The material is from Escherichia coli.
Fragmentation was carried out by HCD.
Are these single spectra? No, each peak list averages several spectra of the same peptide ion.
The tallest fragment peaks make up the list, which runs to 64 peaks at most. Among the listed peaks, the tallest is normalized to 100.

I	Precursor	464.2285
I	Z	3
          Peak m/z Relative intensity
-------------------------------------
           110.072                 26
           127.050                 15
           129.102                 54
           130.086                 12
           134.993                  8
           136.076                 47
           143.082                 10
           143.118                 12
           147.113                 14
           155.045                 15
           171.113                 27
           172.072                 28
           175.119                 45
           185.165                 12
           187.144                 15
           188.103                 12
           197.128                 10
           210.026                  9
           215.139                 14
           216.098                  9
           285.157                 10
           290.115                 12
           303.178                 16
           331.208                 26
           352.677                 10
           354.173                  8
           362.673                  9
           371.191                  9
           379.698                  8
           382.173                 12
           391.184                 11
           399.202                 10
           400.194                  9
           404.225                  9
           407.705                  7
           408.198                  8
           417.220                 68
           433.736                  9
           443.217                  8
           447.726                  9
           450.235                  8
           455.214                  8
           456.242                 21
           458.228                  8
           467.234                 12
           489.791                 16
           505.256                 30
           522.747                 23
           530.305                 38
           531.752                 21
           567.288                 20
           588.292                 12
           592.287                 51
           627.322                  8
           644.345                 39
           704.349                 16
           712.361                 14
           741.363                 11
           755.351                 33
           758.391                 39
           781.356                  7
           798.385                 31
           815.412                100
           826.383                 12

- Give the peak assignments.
  imm. H 110.072, imm. Y 136.076, y1 175.119, a2 188.103, b2 216.098, y5++ 352.677, y3 404.225, y6-H2O++ 407.705, y6-NH3++ 408.198, b4 458.228, y7++ 467.234, y8-H2O++ 522.747, y8++ 531.752, y4 567.288, y9++ 588.292, y5 704.349

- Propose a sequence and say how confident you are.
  {"NTIETQHYQTR": "99%"}

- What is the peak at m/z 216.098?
  That's b2 at m/z 216.098, in other words the first 2 residues (NT), charge 1+.

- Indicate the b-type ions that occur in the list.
  b2 and b4.